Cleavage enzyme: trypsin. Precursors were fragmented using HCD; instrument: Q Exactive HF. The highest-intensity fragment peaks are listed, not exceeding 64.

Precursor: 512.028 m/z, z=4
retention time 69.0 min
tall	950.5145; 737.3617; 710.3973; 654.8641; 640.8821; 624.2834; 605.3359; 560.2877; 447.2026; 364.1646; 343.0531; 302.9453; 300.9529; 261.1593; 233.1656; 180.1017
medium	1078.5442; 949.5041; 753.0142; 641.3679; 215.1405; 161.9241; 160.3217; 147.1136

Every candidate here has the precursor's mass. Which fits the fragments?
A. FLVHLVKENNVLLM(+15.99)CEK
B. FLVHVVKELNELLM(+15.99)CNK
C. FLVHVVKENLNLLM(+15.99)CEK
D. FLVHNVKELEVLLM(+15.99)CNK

FLVHNVKELEVLLM(+15.99)CNK, choice D. Ion types: b and y; matched: 3 for A, 7 for B, 3 for C and 10 for D.

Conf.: 0.99
Fragment matches: {"y1": 147.1136, "a2": 233.1656, "b2": 261.1593, "y3": 364.1646, "y4-CH4SO": 447.2026, "y5-CH4SO": 560.2877, "b10++": 605.3359, "y5": 624.2834, "b11++": 654.8641, "b6": 710.3973, "y6": 737.3617, "y16++": 949.5041, "b8-NH3": 950.5145, "y9": 1078.5442}